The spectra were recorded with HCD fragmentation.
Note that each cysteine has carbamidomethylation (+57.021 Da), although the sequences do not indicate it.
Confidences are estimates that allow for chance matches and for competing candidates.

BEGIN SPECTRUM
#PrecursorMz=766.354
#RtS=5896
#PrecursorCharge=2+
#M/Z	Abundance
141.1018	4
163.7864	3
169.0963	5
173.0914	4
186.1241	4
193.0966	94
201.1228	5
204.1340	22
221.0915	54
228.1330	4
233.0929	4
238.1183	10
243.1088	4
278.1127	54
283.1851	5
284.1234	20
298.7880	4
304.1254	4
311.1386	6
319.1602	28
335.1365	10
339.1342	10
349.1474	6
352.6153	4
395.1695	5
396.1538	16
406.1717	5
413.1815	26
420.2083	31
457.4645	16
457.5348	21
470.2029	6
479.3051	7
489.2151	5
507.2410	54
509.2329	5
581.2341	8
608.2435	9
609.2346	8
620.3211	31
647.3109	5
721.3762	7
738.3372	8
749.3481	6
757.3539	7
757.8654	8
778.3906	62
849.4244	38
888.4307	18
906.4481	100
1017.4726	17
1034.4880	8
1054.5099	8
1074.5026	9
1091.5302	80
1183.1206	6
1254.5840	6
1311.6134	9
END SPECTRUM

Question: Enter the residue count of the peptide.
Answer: Number of residues: 16.

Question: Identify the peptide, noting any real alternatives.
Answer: {"GYGYGQGAGTLSTDKG": 0.99}

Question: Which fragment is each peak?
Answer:
204.1340 → y2
319.1602 → y3
420.2083 → y4
507.2410 → y5
620.3211 → y6
721.3762 → y7
778.3906 → y8
849.4244 → y9
906.4481 → y10
1091.5302 → y12
1254.5840 → y13
1311.6134 → y14
221.0915 → b2
278.1127 → b3
186.1241 → y2-H2O
888.4307 → y10-H2O
1017.4726 → y11-NH3
1074.5026 → y12-NH3
647.3109 → y14-H2O²⁺
608.2435 → b6-H2O
609.2346 → b6-NH3
193.0966 → a2
757.3539 → precursor-H2O²⁺
201.1228 → internal-LS
243.1088 → internal-GQG
349.1474 → internal-YGQ
406.1717 → internal-GYGQ

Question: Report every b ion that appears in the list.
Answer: b2 and b3.

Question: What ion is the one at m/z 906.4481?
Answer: m/z: 906.4481 | Ion: y10 | Description: the last 10 residues (GAGTLSTDKG), charge 1+

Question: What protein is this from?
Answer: Cysteine and glycine-rich protein 1 (CSRP1, P21291), residues 70 to 85.